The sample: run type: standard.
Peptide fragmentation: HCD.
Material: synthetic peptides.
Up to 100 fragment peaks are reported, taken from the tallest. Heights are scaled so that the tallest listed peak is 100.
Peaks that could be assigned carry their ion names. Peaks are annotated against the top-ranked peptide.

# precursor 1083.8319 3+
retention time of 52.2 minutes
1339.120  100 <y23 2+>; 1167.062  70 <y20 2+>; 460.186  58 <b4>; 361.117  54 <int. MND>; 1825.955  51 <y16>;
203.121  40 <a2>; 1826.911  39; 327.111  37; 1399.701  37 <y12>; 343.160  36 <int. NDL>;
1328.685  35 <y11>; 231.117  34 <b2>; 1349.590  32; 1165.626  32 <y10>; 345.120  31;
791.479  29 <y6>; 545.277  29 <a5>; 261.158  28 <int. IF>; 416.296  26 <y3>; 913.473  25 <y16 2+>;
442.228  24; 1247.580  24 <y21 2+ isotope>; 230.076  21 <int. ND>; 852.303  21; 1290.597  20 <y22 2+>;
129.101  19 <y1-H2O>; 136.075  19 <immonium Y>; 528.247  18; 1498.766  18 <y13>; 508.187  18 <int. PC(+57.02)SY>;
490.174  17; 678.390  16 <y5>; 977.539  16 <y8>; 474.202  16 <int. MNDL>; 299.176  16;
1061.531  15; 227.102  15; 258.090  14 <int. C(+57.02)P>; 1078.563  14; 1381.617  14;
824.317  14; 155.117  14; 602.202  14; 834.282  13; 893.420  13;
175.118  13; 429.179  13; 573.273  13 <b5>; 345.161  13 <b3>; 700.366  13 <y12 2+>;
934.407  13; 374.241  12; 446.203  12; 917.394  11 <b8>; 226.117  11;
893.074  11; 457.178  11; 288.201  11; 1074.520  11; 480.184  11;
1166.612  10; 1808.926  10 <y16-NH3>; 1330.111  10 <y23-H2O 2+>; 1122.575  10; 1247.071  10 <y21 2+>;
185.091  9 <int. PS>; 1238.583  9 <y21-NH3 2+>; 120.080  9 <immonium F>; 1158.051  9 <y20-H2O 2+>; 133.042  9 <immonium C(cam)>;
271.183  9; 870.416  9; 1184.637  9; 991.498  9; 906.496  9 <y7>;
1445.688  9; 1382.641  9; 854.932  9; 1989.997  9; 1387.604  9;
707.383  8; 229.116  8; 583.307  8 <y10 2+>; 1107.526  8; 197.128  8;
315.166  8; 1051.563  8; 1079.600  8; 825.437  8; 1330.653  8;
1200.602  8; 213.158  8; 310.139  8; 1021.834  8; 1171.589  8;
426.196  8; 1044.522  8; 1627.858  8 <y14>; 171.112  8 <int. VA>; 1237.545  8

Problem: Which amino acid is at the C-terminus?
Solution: Lysine (K).

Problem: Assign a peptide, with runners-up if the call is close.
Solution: VMNDLPSC(+57.02)PC(+57.02)SYPTEVAYSTADIFDRIK (near certain)

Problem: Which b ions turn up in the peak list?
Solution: b2, b3, b4, b5 and b8.

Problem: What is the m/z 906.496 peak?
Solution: The peak at m/z 906.496 comes from y7, that is, the last 7 residues (DIFDRIK), charge 1+.

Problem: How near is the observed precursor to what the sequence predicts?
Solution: The deviation from the calculated m/z of 1083.8349 is -2.8 ppm.